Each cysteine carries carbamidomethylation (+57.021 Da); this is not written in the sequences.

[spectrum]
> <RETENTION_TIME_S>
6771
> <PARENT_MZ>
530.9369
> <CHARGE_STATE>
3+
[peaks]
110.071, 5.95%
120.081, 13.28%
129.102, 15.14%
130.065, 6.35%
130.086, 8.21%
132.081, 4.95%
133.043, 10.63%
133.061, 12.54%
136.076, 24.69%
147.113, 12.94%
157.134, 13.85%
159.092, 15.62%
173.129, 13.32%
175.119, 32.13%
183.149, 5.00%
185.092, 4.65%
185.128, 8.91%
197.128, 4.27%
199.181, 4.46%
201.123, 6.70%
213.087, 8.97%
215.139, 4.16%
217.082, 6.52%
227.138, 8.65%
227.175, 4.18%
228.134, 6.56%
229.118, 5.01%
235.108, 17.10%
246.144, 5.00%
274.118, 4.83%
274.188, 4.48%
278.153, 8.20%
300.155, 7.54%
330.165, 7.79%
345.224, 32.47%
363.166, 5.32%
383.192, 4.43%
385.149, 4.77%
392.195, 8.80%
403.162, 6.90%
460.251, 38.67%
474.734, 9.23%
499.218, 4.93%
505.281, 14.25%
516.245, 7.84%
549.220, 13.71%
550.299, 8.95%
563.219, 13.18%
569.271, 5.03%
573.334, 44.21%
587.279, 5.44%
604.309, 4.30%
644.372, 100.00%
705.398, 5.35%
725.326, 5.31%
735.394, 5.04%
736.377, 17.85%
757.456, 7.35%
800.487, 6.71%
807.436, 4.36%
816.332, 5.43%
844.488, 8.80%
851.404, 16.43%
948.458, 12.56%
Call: WSELACSIALDAVR
Estimated confidence: confident, 99%
Calculated mass: 1589.7872 Da
Precursor mass error: +1.1 ppm
Matched intensity: 54%
Bonds covered: 12 of 13
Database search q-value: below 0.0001
Protein match: T-complex protein 1 subunit gamma (cct3, A0A8P4GF24)
Protein positions: 167-180
Species: Dicentrarchus labrax
Precursor neutral mass: 1589.789 Da
Residues whose order the peaks leave open: W1-S2
Fragment assignments: [(133.043, "Imm-C(cam)"), (157.134, "int(LA-CO)"), (159.092, "Imm-W"), (173.129, "int(SI-CO)"), (175.119, "y1"), (185.128, "int(LA)"), (201.123, "int(SI)"), (217.082, "int(SE)"), (229.118, "int(LD)"), (274.118, "b2"), (274.188, "y2"), (300.155, "int(ALD)"), (330.165, "int(SEL)"), (345.224, "y3"), (385.149, "b3-H2O"), (403.162, "b3"), (460.251, "y4"), (516.245, "b4"), (569.271, "b5-H2O"), (573.334, "y5"), (587.279, "b5"), (644.372, "y6"), (757.456, "y7"), (816.332, "b7-H2O"), (844.488, "y8")]

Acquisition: The sample was prepared from Dicentrarchus labrax. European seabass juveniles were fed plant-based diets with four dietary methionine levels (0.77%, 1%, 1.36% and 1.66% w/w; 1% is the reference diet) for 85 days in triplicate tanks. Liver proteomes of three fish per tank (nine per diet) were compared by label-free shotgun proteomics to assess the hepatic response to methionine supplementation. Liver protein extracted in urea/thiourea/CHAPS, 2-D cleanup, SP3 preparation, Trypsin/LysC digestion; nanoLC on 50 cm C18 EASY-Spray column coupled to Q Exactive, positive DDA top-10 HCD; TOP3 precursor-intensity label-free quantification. Conditions of this sample: material: liver; time: 85 days of feeding. The enzyme used for digestion was trypsin. These spectra were measured on Q Exactive.